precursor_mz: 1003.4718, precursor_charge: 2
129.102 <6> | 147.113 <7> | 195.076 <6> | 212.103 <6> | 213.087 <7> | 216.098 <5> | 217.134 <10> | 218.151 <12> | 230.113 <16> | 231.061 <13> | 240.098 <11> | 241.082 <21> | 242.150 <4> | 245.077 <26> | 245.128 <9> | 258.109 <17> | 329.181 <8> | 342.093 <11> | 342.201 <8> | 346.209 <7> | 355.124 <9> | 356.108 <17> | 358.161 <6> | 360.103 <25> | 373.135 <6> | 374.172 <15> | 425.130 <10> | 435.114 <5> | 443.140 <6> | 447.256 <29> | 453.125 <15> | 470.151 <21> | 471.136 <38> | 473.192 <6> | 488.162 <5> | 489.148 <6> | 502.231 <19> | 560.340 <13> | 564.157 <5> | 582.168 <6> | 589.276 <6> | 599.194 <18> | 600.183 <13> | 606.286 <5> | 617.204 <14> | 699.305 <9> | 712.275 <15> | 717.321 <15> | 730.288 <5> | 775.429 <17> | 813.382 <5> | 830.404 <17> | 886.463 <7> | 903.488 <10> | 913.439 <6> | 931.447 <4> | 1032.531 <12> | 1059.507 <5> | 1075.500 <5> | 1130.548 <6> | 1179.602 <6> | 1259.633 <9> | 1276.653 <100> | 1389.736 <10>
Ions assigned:
147.113 y1
218.151 y2
346.209 y3
447.256 y4
560.340 y5
775.429 y7
903.488 y8
1032.531 y9
1179.602 y10
1276.653 y11
1389.736 y12
258.109 b2
373.135 b3
488.162 b4
617.204 b5
730.288 b6
129.102 y1-H2O
329.181 y3-NH3
886.463 y8-NH3
1259.633 y11-NH3
240.098 b2-H2O
241.082 b2-NH3
355.124 b3-H2O
356.108 b3-NH3
470.151 b4-H2O
471.136 b4-NH3
599.194 b5-H2O
600.183 b5-NH3
712.275 b6-H2O
230.113 a2
216.098 QS internal
217.134 PF-CO internal
231.061 DD internal
242.150 QI internal
245.077 ED internal
245.128 PF internal
342.093 EDD-H2O internal
358.161 DEL internal
360.103 EDD internal
374.172 PFE internal
489.148 EDDE internal
502.231 PFEQ internal
717.321 PFEQSQ internal
Suggested sequence: QEDDELPFEQSQITQAK
Estimated probability: 99%
Monoisotopic mass: 2004.9276 Da
Precursor mass error: +0.7 ppm
Matched intensity: 81%
Backbone bonds with an ion: 14 of 16
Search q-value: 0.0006
Observed mass: 2004.929 Da
Order not fixed by the main ion series: Q1-E2, S11-Q12

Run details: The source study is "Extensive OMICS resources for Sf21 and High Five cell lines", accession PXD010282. The study's record names Spodoptera frugiperda and Trichoplusia ni. Experimental condition: strain: Sf21; material: cells; extract: tryptic peptides, high pH reversed-phase prefractionated; method: MaxQuant Andromeda peak list, HCD FTMS. The protease used was trypsin. Note that fragments of known charge are reported as if singly charged.